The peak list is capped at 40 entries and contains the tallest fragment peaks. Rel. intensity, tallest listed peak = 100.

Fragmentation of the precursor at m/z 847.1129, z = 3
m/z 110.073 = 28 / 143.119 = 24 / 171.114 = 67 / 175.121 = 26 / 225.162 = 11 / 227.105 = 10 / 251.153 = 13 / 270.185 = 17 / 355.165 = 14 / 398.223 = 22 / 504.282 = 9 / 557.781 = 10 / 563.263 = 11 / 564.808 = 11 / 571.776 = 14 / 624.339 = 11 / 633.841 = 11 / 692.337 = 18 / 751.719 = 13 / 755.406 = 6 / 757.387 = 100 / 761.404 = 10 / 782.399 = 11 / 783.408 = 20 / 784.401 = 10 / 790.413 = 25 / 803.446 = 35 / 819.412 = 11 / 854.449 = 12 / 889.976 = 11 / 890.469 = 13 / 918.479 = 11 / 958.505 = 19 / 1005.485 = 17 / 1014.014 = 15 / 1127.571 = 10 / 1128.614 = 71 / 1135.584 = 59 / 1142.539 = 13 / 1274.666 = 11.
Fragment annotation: 175.121: y(1), 504.282: y(4), 803.446: y(6), 918.479: y(7), 1128.614: y(9), 564.808: y(9)²⁺, 854.449: y(15)²⁺, 889.976: y(16)²⁺, 958.505: y(17)²⁺, 1135.584: y(20)²⁺, 757.387: y(20)³⁺, 790.413: y(21)³⁺, 171.114: b(2), 270.185: b(3), 624.339: b(6), 761.404: b(7), 1274.666: b(13), 1014.014: y(18)-NH3²⁺, 143.119: a(2), 227.105: int(PE), 355.165: int(PEQ), 563.263: int(PEQHA), 110.073: immonium H
Possible peptides:
* AVVPEQHASVAGQHPLDWLLTDR (prob. 99%)
Elemental formula: C113H175N33O34
Precursor mass error: +7.5 ppm
From protein: BMP/retinoic acid-inducible neural-specific protein 2 (BRINP2, Q9C0B6)

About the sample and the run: Organism(s): Homo sapiens. The experiment used HCD for fragmentation.